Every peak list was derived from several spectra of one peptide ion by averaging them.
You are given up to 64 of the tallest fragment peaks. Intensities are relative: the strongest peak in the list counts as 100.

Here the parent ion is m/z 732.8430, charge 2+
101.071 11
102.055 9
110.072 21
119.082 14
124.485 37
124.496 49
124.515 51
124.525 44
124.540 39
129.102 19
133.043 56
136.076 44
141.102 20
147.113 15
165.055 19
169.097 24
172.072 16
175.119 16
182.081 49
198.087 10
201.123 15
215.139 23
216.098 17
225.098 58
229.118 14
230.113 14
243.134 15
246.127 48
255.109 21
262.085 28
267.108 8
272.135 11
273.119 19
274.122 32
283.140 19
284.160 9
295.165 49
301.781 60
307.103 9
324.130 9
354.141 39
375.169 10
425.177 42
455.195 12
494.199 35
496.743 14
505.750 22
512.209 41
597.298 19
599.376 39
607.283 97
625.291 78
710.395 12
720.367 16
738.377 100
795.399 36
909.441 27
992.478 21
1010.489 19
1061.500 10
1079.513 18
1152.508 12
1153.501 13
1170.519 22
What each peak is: 182.081 y1, 295.165 y2, 455.195 y3, 225.098 b2, 354.141 b3, 425.177 b4, 512.209 b5, 625.291 b6, 738.377 b7, 795.399 b8, 909.441 b9, 1010.489 b10, 505.750 b10^2+, 1170.519 b11, 494.199 b5-18, 607.283 b6-18, 720.367 b7-18, 992.478 b10-18, 496.743 b10-18^2+, 1152.508 b11-18, 1153.501 b11-17, 597.298 a6, 172.072 internal GN, 198.087 internal NT-18, 201.123 internal SI, 216.098 internal NT, 246.127 internal C[Carbamidomethyl]L-28, 255.109 internal GNT-18, 262.085 internal TC[Carbamidomethyl], 267.108 internal HE, 273.119 internal GNT, 274.122 internal C[Carbamidomethyl]L, 375.169 internal TC[Carbamidomethyl]L, 102.055 E immonium, 110.072 H immonium, 133.043 C(cam) immonium, 136.076 Y immonium
Possible peptides:
1. SHEASIIGNTC[Carbamidomethyl]LY: very strong
Calculated mass: 1463.6715 Da
Bond coverage: 11 of 12
Protein match: Glutamate synthase [NADPH] large chain (gltB, P09831)
Location: 1319-1331
Taxon: Escherichia coli
Order taken from the database: S1-H2

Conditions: The biological material was derived from Escherichia coli. Fragment ions were generated by HCD.